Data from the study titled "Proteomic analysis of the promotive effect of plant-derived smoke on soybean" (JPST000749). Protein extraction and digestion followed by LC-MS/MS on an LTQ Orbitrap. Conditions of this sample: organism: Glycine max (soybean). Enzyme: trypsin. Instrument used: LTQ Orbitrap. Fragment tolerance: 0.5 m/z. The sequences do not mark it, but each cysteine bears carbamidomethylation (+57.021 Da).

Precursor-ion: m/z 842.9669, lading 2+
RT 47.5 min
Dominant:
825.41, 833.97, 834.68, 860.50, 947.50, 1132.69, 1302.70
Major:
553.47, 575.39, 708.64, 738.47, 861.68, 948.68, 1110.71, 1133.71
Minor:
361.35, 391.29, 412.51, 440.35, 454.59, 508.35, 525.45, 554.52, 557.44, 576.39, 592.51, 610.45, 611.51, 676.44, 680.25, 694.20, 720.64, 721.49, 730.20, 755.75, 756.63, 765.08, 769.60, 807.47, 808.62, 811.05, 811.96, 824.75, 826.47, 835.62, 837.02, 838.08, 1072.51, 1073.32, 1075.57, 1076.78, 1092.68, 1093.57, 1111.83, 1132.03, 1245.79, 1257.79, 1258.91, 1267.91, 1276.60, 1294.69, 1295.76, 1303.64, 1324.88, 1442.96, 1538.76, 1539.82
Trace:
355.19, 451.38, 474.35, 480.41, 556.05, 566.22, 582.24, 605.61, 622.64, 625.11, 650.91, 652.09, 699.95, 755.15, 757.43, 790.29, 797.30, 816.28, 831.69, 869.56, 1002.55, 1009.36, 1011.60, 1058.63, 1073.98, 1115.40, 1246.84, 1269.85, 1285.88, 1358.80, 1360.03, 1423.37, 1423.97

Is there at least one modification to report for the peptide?
No.

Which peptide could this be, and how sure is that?
VGLIGLGQSPSTPSPFK, probability 99%

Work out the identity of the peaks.
391.29 (y3), 440.35 (b5), 474.35 (y9^2), 525.45 (a6), 553.47 (b6), 554.52 (b6 M+1), 557.44 (y5-H2O), 575.39 (y5), 576.39 (y5 M+1), 592.51 (b7-H2O), 610.45 (b7), 611.51 (b7 M+1), 676.44 (y6), 708.64 (y14^2), 738.47 (b8), 765.08 (y15^2), 807.47 (b9-H2O), 808.62 (b9-H2O M+1), 825.41 (b9), 826.47 (b9 M+1), 833.97 (precursor-H2O^2), 860.50 (y8), 861.68 (y8 M+1), 947.50 (y9), 948.68 (y9 M+1), 1058.63 (y10-NH3), 1075.57 (y10), 1092.68 (b12-H2O), 1110.71 (b12), 1111.83 (b12 M+1), 1132.69 (y11), 1133.71 (y11 M+1), 1245.79 (y12), 1246.84 (y12 M+1), 1294.69 (b14), 1295.76 (b14 M+1), 1302.70 (y13), 1303.64 (y13 M+1), 1538.76 (b16), 1539.82 (b16 M+1)

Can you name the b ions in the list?
b5, b6, b7, b8, b9, b12, b14 and b16.

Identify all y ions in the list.
y3, y5, y6, y8, y9, y10, y11, y12, y13, y14 and y15.